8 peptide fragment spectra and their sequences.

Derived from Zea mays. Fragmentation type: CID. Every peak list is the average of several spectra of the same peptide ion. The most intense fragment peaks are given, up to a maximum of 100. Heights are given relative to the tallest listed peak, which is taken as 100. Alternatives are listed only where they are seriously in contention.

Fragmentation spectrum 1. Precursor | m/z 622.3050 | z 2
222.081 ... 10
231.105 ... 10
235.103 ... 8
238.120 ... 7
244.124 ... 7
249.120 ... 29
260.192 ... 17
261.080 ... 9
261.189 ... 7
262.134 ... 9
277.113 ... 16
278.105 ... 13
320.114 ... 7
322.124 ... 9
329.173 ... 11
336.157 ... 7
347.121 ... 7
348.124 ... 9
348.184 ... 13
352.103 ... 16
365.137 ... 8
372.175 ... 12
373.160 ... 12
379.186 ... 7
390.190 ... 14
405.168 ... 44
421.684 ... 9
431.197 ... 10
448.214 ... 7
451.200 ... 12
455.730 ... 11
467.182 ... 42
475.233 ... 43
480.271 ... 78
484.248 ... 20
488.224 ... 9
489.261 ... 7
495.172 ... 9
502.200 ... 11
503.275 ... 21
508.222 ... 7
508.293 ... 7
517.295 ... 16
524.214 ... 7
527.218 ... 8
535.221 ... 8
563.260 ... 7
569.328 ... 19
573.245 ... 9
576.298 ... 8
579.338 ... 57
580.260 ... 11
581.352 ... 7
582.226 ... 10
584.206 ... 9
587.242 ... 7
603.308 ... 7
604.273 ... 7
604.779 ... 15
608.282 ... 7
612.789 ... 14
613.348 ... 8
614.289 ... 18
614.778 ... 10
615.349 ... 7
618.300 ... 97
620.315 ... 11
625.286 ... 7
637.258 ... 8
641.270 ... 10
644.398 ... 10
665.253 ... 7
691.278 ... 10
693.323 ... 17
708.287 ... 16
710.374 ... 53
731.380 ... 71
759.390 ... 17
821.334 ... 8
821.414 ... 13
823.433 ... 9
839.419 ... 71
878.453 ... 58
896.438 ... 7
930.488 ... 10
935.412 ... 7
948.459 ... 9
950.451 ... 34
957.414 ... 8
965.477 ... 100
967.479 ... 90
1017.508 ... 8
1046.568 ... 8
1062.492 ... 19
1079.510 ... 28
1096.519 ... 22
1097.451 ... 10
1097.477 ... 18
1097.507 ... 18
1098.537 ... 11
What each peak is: 260.192 [y2], 480.271 [y4], 579.338 [y5], 710.374 [y6], 839.419 [y7], 967.479 [y8], 484.248 [y8++], 1096.519 [y9], 277.113 [b2], 405.168 [b3], 665.253 [b5], 821.334 [b7], 1097.477 [b9], 821.414 [y7-H2O], 950.451 [y8-NH3], 475.233 [y8-H2O++], 249.120 [a2], 637.258 [a5], 1097.507 [y9 isotope]
Call: FEQEMVGYLK, 0.99
Matched intensity: 36%; Bond coverage: 9 of 9

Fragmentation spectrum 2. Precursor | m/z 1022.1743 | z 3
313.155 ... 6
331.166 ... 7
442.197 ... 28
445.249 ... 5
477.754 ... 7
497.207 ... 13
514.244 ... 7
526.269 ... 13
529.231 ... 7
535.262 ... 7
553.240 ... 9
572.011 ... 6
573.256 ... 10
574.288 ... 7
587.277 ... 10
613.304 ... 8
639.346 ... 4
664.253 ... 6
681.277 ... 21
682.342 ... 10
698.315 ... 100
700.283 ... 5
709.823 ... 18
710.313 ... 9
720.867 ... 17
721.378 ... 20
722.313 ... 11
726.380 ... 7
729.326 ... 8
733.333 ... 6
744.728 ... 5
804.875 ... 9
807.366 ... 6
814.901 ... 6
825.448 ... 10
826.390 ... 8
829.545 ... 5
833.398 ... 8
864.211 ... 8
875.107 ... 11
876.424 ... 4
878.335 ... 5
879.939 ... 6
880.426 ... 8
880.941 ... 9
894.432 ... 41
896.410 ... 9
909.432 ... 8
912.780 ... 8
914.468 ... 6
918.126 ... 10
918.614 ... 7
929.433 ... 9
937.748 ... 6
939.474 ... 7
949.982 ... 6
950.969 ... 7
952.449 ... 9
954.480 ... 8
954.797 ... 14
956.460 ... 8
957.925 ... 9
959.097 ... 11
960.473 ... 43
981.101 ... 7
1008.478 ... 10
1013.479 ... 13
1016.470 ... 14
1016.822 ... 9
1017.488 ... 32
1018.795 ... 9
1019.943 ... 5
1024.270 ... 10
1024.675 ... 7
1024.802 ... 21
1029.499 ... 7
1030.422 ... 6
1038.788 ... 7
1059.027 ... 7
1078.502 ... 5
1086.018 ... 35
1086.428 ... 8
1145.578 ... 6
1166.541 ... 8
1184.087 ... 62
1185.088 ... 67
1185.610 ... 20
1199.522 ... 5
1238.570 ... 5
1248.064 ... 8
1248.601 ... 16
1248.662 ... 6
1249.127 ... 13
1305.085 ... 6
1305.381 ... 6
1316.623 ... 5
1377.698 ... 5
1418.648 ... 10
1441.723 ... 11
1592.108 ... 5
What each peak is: 526.269 [y4], 639.346 [y5], 726.380 [y6], 825.448 [y7], 954.480 [y8], 477.754 [y8++], 720.867 [y12++], 814.901 [y14++], 914.468 [y17++], 949.982 [y18++], 1086.018 [y22++], 1184.087 [y24++], 960.473 [y28+++], 442.197 [b4], 698.315 [b6], 894.432 [b8], 1008.478 [b10], 1166.541 [b12], 553.240 [b5-NH3], 681.277 [b6-NH3], 876.424 [b8-H2O], 1418.648 [b16-H2O], 1016.470 [prec-NH3+++], 721.378 [y12++ isotope]
Call: GQQQQQPVGGGTAAAGSTPFLEEVSLHDVR, 0.90
Matched intensity: 41%; Bond coverage: 14 of 29

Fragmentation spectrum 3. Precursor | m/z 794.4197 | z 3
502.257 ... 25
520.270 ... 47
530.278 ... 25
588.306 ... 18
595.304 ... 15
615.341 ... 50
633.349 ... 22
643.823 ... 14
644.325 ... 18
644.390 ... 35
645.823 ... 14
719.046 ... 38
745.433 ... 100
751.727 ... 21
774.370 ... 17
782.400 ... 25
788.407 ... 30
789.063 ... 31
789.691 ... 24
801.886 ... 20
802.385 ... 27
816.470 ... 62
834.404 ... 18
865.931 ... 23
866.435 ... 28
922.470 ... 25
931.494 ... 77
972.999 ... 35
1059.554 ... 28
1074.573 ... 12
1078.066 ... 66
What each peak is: 644.390 [y6], 745.433 [y7], 816.470 [y8], 931.494 [y9], 1059.554 [y10], 530.278 [y10++], 801.886 [y15++], 865.931 [y16++], 922.470 [y17++], 972.999 [y18++], 1078.066 [y20++], 719.046 [y20+++], 520.270 [b5-H2O], 633.349 [b6-H2O], 1074.573 [b10-H2O], 588.306 [b11-H2O++], 774.370 [b14-H2O++], 788.407 [prec-H2O+++], 802.385 [y15++ isotope], 866.435 [y16++ isotope]
Call: EPPITLKPSETEQDATEVAVVK, 0.90
Matched intensity: 74%; Bond coverage: 10 of 21

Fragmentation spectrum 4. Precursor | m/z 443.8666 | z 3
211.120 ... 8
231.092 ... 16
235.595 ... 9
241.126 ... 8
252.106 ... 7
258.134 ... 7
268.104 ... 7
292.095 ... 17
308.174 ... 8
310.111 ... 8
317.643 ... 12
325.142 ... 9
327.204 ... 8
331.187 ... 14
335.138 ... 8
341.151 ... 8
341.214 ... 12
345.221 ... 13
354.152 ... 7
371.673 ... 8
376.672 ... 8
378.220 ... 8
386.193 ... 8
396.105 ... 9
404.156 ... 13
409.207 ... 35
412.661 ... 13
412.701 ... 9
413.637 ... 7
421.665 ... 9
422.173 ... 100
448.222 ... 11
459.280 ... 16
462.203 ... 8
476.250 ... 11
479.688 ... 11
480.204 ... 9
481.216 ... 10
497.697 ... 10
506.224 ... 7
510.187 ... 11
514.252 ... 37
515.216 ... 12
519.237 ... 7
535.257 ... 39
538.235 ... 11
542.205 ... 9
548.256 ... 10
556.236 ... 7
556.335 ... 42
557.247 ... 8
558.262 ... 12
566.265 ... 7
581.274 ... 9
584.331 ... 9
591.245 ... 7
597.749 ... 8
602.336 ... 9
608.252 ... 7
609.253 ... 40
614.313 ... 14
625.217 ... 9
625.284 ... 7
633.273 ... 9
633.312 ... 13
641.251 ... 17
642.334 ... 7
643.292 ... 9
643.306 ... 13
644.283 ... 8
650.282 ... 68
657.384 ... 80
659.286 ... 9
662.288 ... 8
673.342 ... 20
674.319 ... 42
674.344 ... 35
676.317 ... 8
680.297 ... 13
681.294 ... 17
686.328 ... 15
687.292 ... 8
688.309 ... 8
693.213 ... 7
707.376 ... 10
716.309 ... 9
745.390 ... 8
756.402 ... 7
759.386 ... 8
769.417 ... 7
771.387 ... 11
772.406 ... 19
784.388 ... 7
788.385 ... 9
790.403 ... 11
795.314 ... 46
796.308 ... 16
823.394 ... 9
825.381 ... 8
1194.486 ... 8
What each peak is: 335.138 [y2], 422.173 [y3], 535.257 [y4], 650.282 [y5], 308.174 [b3], 480.204 [b5], 609.253 [b6], 680.297 [b7], 795.314 [b8], 404.156 [y3-H2O], 462.203 [b5-H2O], 591.245 [b6-H2O], 662.288 [b7-H2O], 310.111 [int. HGD], 796.308 [b8 isotope]
Call: GIHGDEADLSC[+57.0215]R, 0.99
Matched intensity: 27%; Bond coverage: 7 of 11

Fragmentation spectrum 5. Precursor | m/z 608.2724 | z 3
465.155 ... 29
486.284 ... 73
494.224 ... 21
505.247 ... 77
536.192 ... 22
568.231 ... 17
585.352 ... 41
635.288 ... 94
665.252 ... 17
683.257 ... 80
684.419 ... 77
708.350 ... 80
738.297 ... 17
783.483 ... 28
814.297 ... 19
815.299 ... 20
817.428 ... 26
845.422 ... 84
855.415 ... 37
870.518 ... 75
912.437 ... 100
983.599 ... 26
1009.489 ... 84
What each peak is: 494.224 [y4], 708.350 [y6], 855.415 [y7], 912.437 [y8], 1009.489 [y9], 505.247 [y9++], 568.231 [b5], 683.257 [b6], 814.297 [b7], 665.252 [b6-H2O], 465.155 [int. DSFD]
Call: FADSFDMPGFTLESMK, 0.90
Matched intensity: 49%; Bond coverage: 7 of 15

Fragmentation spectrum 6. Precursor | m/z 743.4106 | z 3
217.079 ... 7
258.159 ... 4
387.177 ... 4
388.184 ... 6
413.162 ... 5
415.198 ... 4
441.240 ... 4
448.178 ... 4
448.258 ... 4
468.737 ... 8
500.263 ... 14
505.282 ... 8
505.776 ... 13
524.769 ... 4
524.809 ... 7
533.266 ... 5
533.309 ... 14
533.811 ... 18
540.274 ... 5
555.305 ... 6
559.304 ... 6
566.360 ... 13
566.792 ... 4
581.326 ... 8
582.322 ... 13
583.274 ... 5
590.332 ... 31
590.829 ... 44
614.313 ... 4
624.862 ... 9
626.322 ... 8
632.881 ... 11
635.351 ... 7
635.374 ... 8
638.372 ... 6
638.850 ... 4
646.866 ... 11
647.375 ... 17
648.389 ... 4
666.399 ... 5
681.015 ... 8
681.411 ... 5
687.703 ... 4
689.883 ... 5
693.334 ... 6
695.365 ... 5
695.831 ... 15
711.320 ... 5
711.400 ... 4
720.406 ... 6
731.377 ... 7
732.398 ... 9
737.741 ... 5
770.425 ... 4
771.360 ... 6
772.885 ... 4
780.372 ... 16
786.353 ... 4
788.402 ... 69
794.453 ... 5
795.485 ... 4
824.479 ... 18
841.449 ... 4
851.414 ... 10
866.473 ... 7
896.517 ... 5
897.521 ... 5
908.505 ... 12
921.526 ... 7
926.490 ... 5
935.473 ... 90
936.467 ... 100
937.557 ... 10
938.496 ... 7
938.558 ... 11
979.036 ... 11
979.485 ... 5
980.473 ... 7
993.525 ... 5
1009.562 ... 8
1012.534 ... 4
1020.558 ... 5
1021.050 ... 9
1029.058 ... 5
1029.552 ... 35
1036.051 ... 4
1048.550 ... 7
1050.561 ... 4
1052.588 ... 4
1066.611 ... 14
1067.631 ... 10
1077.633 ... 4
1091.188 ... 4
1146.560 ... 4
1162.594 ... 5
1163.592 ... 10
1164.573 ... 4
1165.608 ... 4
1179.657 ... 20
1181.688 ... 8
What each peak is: 731.377 [y6], 788.402 [y7], 935.473 [y8], 1048.550 [y9], 524.769 [y9++], 1162.594 [y10], 921.526 [y16++], 979.036 [y17++], 1029.552 [y18++], 387.177 [b4], 500.263 [b5], 824.479 [b8], 937.557 [b9], 1066.611 [b10], 533.811 [b10++], 590.829 [b11++], 647.375 [b12++], 770.425 [y7-H2O], 771.360 [y7-NH3], 1020.558 [y18-H2O++], 1021.050 [y18-NH3++], 524.809 [b10-H2O++], 1163.592 [b11-NH3], 582.322 [b11-NH3++], 638.372 [b12-H2O++], 638.850 [b12-NH3++], 737.741 [prec-NH3+++], 217.079 [int. TD], 448.178 [int. FGEN], 936.467 [y8 isotope], 938.558 [b9 isotope], 1067.631 [b10 isotope]
Call: GITDLKPVLQ[+0.9840]NIFGENLVEK, 0.90; alternatively GITDLKPVLQN[+0.9840]IFGENLVEK, 0.10
Matched intensity: 55%; Bond coverage: 11 of 19

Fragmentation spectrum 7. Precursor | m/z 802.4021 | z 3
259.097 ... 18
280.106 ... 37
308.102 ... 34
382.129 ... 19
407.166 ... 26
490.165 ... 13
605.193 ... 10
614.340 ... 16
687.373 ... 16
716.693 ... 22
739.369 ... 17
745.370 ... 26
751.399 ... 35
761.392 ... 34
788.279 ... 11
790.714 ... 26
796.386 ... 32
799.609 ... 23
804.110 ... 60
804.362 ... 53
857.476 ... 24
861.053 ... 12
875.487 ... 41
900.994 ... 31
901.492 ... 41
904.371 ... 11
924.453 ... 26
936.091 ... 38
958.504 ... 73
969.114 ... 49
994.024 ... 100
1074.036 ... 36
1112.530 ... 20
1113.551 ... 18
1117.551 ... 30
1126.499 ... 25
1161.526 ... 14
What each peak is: 875.487 [y9], 687.373 [y13++], 751.399 [y14++], 857.476 [y16++], 900.994 [y17++], 958.504 [y18++], 994.024 [y19++], 1074.036 [y20++], 1117.551 [y21++], 745.370 [y21+++], 259.097 [b3], 490.165 [b5], 605.193 [b6], 904.371 [b9], 788.279 [b8-NH3], 796.386 [prec-H2O+++], 901.492 [y17++ isotope]
Call: GNSC[+57.0215]ADSLVQFHLTPSALVGGFK, 0.90
Matched intensity: 49%; Bond coverage: 9 of 22

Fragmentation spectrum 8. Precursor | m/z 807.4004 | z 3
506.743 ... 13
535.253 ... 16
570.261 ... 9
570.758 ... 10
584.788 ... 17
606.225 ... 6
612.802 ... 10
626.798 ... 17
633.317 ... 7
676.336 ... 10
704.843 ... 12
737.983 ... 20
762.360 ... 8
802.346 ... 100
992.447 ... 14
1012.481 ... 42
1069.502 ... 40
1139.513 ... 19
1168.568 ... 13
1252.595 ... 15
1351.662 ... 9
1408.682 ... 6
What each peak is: 606.225 [y6], 802.346 [y8], 1012.481 [y10], 506.743 [y10++], 1069.502 [y11], 535.253 [y11++], 1168.568 [y12], 584.788 [y12++], 633.317 [b5], 762.360 [b6], 992.447 [b8], 1139.513 [b9], 570.261 [b9++], 1252.595 [b10], 626.798 [b10++], 1351.662 [b11], 676.336 [b11++], 1408.682 [b12], 704.843 [b12++], 570.758 [b9++ isotope]
Call: EKDFLETEFIVGPIPVDDGN[+0.9840]GK, 0.90
Matched intensity: 93%; Bond coverage: 9 of 21